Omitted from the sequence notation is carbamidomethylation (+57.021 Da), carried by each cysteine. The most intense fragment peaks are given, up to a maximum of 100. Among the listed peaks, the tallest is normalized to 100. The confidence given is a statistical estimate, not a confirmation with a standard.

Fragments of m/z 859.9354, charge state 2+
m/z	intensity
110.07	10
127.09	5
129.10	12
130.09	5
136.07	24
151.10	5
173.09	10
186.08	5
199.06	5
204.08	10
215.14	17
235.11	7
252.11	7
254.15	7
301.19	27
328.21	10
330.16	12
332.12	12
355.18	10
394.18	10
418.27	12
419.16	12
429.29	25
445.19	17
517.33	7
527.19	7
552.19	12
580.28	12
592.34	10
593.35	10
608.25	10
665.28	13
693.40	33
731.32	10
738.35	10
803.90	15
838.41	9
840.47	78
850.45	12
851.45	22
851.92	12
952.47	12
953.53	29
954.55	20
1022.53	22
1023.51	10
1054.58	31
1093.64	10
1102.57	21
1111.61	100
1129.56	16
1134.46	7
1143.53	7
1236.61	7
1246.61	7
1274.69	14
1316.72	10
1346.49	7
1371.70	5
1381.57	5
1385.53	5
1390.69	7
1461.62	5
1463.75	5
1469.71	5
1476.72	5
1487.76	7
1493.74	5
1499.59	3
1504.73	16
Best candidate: LTDDYGTIFTYKGPK
Match confidence: 0.99
PTMs: none; Intensity explained: 51%; Bonds covered: 12 of 14; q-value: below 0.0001; Order taken from the database: L1-T2, P14-K15
Assigned peaks:
  301.19 y(3)
  429.29 y(4)
  592.34 y(5)
  693.40 y(6)
  840.47 y(7)
  953.53 y(8)
  1054.58 y(9)
  1111.61 y(10)
  1274.69 y(11)
  1504.73 y(13)
  215.14 b(2)
  330.16 b(3)
  445.19 b(4)
  608.25 b(5)
  665.28 b(6)
  738.35 b(13)(2+)
  129.10 y(1)-H2O
  130.09 y(1)-NH3
  1371.70 y(12)-H2O
  136.07 immonium Y

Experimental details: Biological source: Sus scrofa domesticus. Sample conditions: material: spermatozoa. The protease here was trypsin. Data were collected on TripleTOF 5600.